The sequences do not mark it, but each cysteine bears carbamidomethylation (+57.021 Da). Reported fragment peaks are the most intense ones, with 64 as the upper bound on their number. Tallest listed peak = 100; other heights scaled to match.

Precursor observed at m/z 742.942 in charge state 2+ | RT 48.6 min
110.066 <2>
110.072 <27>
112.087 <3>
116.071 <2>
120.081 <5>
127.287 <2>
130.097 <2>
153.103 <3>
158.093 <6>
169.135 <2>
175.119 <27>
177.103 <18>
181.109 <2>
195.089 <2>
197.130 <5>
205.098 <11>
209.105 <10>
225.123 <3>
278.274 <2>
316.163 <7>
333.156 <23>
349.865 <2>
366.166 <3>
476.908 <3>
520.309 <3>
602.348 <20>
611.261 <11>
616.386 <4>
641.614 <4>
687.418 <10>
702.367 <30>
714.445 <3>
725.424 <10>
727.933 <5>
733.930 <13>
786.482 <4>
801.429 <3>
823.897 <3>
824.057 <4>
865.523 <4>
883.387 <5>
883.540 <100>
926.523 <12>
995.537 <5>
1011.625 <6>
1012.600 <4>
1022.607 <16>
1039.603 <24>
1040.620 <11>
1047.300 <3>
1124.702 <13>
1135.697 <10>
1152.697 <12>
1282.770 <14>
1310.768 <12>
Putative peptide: GFQLRPVAGLLSAR (99%)
Mods: none | Elemental formula: C67H113N21O17 | Calculated mass: 1483.8623 Da | Explained intensity: 69% | From protein: Tyrosine 3-monooxygenase (TH, P07101) | Protein positions: 315-328 | Organism: Homo sapiens | Precursor neutral mass: 1483.869 Da | Order not fixed by the main ion series: G1-F2, L4-R5, S12-A13
Interpreted peaks:
175.119	y1
616.386	y6
687.418	y7
786.482	y8
883.540	y9
205.098	b2
333.156	b3
602.348	b5
926.523	b9
1039.603	b10
520.309	b10++
1152.697	b11
1310.768	b13
158.093	y1-NH3
316.163	y3-NH3
865.523	y9-H2O
1022.607	y10-NH3
1135.697	y11-NH3
177.103	a2
1124.702	a11
1282.770	a13
733.930	precursor-H2O++
169.135	int(PV-CO)
197.130	int(PV)
112.087	immonium R-NH3
120.081	immonium F

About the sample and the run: Material from Homo sapiens was analysed. Peptide fragmentation: HCD.